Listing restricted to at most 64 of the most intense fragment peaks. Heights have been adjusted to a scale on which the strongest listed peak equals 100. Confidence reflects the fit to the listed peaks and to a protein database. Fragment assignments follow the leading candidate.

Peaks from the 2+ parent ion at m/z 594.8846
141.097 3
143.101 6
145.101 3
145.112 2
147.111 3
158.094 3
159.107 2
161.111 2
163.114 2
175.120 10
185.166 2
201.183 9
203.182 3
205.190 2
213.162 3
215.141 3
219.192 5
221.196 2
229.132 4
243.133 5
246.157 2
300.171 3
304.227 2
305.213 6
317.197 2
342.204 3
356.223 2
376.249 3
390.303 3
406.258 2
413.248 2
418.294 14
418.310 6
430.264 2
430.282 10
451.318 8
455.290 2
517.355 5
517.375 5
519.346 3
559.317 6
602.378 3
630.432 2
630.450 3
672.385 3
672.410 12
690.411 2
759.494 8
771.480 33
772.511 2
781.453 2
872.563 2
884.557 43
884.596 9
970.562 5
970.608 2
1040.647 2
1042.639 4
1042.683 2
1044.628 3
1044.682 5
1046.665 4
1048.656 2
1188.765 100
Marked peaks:
* 158.094 = y1-NH3
* 175.120 = y1
* 229.132 = y2-NH3
* 246.157 = y2
* 300.171 = y3-NH3
* 305.213 = cleaved tag
* 317.197 = y3
* 342.204 = int(VLE)
* 390.303 = a1
* 413.248 = y4-NH3
* 418.294 = b1
* 430.282 = y4
* 455.290 = int(VLEL)
* 517.375 = b2
* 559.317 = y5
* 630.450 = b3
* 672.410 = y6
* 759.494 = b4
* 771.480 = y7
* 872.563 = b5
* 1188.765 = p
ID: [+304.2054]-IVLELAAR, high, 99%
Mods: an iTRAQ 8-plex tag on the N-terminus; Elemental formula: C47[13C]7H97N14[15N]O14; Precursor error: +0.2 ppm; Share of listed intensity explained: 56%; From protein: aldehyde dehydrogenase (NAD(+)) (Ahy_B01g054897, A0A445AUI1); Measured neutral mass: 1187.755 Da; Residues whose order the peaks leave open: none

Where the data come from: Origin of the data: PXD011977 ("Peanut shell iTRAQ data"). Biological source: Arachis hypogaea. Recorded for this sample: run type: fraction series; material: shell; extract: high-pH reversed-phase peptide fraction; itraq channels: mixed treatment conditions. The protease used was trypsin. The instrument in this experiment was TripleTOF 5600.